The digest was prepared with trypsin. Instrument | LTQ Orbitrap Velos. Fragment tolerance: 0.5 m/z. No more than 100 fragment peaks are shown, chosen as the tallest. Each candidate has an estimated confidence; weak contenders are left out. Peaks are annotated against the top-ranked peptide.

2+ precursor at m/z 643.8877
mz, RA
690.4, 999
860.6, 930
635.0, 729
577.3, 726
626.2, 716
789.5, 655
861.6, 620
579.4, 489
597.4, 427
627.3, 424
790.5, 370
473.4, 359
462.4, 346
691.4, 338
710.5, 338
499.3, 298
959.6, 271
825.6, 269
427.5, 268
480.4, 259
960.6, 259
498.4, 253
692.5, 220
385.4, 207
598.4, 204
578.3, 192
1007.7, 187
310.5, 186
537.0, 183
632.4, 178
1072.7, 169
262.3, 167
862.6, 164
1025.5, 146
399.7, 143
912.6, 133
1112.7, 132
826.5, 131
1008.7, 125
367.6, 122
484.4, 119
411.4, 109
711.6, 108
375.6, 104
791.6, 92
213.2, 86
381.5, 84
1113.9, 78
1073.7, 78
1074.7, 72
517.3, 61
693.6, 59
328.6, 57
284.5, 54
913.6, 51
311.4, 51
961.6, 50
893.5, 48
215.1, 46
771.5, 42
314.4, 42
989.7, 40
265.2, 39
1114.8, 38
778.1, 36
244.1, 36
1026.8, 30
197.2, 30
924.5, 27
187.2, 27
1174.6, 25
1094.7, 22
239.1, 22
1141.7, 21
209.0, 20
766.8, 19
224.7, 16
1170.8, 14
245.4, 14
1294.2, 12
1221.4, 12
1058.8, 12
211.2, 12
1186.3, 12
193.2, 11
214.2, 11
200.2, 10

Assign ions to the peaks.
187.2,a2
197.2,b2-H2O
215.1,b2
244.1,y2-H2O
262.3,y2
427.5,b4
462.4,y4
480.4,b5-H2O
498.4,b5
537.0,y10²⁺
577.3,y5
578.3,y5 M+1
579.4,b6-H2O
597.4,b6
598.4,b6 M+1
635.0,precursor-H2O²⁺
690.4,y6
691.4,y6 M+1
710.5,b7
711.6,b7 M+1
771.5,y7-H2O
789.5,y7
790.5,y7 M+1
825.6,b8
826.5,b8 M+1
860.6,y8
861.6,y8 M+1
912.6,b9
913.6,b9 M+1
959.6,y9
1007.7,b10-H2O
1008.7,b10-H2O M+1
1025.5,b10
1072.7,y10
1073.7,y10 M+1
1094.7,b11-H2O
1112.7,b11

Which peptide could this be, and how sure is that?
LTIVAVIDSISR [0.99]

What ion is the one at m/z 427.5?
m/z 427.5 is due to b4, that is, the first 4 residues (LTIV), charge 1+.